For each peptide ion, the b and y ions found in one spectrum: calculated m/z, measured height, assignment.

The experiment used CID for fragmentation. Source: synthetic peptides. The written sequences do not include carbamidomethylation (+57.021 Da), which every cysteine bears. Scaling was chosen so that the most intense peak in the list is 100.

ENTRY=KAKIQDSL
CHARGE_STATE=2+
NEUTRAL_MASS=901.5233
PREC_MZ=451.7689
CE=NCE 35
m/z	rel. int.	assignment
132.102	5.0	y1
200.139	12.0	b2
219.134	47.0	y2
285.192	4.0	b5++
328.234	18.0	b3
334.161	29.0	y3
342.706	27.0	b6++
352.203	7.0	y6++
386.222	46.0	b7++
441.318	22.0	b4
462.219	10.0	y4
569.377	36.0	b5
575.304	14.0	y5
684.404	55.0	b6
703.398	39.0	y6
771.436	18.0	b7
774.436	100.0	y7
//

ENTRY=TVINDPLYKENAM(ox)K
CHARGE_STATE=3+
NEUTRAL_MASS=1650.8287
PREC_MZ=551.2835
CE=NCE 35
m/z	rel. int.	assignment
201.123	6.0	b2
612.800	2.0	y10++
669.822	6.0	y11++
726.364	100.0	y12++
//

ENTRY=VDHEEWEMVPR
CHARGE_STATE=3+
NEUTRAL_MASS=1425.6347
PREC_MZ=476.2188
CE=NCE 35
m/z	rel. int.	assignment
175.119	5.0	y1
186.124	1.0	y3++
251.644	18.0	y4++
272.172	44.0	y2
316.165	6.0	y5++
352.162	1.0	b3
371.240	38.0	y3
398.667	26.0	b6++
409.205	11.0	y6++
463.188	91.0	b7++
481.204	2.0	b4
502.281	100.0	y4
528.708	25.0	b8++
578.242	15.0	b9++
606.777	2.0	y9++
610.247	12.0	b5
631.323	20.0	y5
664.290	1.0	y10++
796.326	17.0	b6
925.369	14.0	b7
1056.409	5.0	b8
//

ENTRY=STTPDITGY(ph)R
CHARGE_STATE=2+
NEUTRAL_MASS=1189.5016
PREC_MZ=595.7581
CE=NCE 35
m/z	rel. int.	assignment
189.087	2.0	b2
290.135	3.0	b3
418.149	2.0	y2
451.194	75.0	y7++
475.170	12.0	y3
502.214	100.0	b5
552.242	2.0	y9++
576.218	26.0	y4
615.298	5.0	b6
689.302	16.0	y5
716.346	4.0	b7
804.329	5.0	y6
901.382	93.0	y7
1002.429	12.0	y8
1016.397	1.0	b9
//

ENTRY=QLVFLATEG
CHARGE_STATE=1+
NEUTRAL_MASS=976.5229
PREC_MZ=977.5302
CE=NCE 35
m/z	rel. int.	assignment
488.287	3.3	b4
490.251	3.3	y5
601.371	20.0	b5
637.319	6.7	y6
672.408	33.3	b6
773.456	21.7	b7
902.498	100.0	b8
//

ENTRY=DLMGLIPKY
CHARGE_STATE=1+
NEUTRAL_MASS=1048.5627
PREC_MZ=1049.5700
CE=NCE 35
m/z	rel. int.	assignment
310.176	4.0	y2
360.159	2.0	b3
407.229	100.0	y3
417.180	19.0	b4
520.313	15.0	y4
530.264	87.0	b5
633.397	2.0	y5
643.348	44.0	b6
690.419	10.0	y6
740.401	3.0	b7
821.459	8.0	y7
868.496	20.0	b8
934.543	27.0	y8
//